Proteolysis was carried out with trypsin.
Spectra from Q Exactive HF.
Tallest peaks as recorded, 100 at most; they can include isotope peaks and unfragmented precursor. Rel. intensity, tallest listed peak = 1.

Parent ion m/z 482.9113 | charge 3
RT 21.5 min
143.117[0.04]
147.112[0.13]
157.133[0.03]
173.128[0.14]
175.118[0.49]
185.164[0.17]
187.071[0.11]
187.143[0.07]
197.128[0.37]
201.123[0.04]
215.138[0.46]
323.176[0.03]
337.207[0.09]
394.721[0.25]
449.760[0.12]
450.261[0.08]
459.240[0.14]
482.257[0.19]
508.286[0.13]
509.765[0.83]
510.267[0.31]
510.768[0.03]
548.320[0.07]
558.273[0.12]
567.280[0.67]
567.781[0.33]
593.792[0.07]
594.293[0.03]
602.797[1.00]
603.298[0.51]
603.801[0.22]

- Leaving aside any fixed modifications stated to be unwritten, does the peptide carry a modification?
  None.

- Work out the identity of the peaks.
  y1 175.118
y6++ 337.207
y7++ 394.721
y8++ 459.240
y9++ 509.765
y10++ 567.280
y11++ 602.797
y10-H2O++ 558.273
y11-H2O++ 593.792
a2 215.138
internal AD 187.071
y9++ iso1 510.267
y9++ iso2 510.768
y10++ iso1 567.781
y11-H2O++ iso1 594.293
y11++ iso1 603.298
y11++ iso2 603.801

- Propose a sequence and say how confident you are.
  1. ELADTEDRIAASR [99%]

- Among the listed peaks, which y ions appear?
  y1, y6, y7, y8, y9, y10 and y11.